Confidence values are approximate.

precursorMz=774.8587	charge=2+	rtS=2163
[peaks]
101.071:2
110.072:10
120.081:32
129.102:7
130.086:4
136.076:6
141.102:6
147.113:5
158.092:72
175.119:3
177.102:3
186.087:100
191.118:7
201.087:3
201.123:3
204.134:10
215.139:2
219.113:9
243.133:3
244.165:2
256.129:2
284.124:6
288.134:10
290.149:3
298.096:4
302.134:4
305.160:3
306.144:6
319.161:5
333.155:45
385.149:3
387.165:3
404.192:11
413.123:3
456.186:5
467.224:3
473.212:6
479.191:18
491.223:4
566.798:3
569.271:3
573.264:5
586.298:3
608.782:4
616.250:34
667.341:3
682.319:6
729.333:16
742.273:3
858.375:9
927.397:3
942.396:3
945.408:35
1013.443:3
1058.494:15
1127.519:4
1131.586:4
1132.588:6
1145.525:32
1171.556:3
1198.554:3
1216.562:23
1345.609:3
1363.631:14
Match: GTFANLSELHC[+57.0215]D[+57.0215]K
Certainty: more likely than not
Fragment assignments:
- imm H, 110.072
- imm F, 120.081
- y(1)-H2O+, 129.102
- y(1)-NH3+, 130.086
- y(1)+, 147.113
- b(3)-H2O+, 288.134
- y(2)-NH3+, 302.134
- b(3)+, 306.144
- y(2)+, 319.161
- int(FAN), 333.155
- int(SELH), 467.224
- y(7)++, 473.212
- y(3)+, 479.191
- b(5)+, 491.223
- b(6)-H2O+, 586.298
- y(4)+, 616.250
- y(5)+, 729.333
- y(6)+, 858.375
- y(7)-H2O+, 927.397
- y(7)+, 945.408
- y(8)+, 1058.494

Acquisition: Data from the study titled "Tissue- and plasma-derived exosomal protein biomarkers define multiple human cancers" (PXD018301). The study's record names Homo sapiens and Mus musculus. The study profiles the proteome of exosomes and exomeres from cancer cell lines, tissue explants, plasma and other bodily fluids to find pan-exosome markers and cancer-specific exosomal protein biomarkers. The digesting enzyme was trypsin. MS/MS fragmentation: HCD.